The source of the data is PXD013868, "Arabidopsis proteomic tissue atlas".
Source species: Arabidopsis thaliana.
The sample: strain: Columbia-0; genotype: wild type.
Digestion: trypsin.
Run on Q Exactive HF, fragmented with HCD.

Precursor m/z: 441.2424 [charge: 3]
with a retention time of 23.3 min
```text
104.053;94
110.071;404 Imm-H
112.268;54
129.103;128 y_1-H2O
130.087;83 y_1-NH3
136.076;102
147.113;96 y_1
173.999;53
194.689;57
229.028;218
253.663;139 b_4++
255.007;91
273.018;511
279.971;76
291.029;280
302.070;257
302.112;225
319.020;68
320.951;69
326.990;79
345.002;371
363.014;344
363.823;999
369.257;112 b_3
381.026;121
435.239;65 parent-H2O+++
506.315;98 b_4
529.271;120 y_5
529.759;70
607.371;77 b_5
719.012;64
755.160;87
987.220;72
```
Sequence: RLVHTWSGHTK
Certainty: confident
Alternatives: none
Modifications: none
Elemental formula: C59H92N20O15
Matched intensity: 23%
Bond coverage: 5 of 10
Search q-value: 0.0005
Measured neutral mass: 1320.705 Da
Residues whose order the peaks leave open: R1-V3, S7-T10